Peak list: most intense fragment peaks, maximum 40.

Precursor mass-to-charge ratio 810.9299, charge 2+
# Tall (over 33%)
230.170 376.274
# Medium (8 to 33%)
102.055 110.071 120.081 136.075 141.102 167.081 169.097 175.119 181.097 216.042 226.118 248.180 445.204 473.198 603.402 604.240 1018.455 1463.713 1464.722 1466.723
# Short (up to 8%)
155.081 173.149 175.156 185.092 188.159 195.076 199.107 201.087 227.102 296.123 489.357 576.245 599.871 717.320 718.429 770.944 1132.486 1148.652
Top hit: [TMT6plex]-Y[Phospho]MLSVDNLK[TMT6plex]
Confidence: 0.99
Modifications: a TMT 6/10/11-plex tag on the N-terminus, phosphorylation on Y1 and a TMT 6/10/11-plex tag on K9 | Calculated mass: 1619.8400 Da | Intensity explained: 54% | Observed mass: 1619.845 Da
Fragment assignments:
y1 376.274
y2 489.357
y3 603.402
y4 718.429
y8 1148.652
b1 473.198
b2 604.240
b3 717.320
b6 1018.455
b7 1132.486
a1 445.204
a2 576.245
Imm-Y 136.075
Imm-Y(ph) 216.042
whole tag 230.170

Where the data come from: Sampled organism(s): Mus musculus. Cleaved with trypsin. Precursors were fragmented using HCD.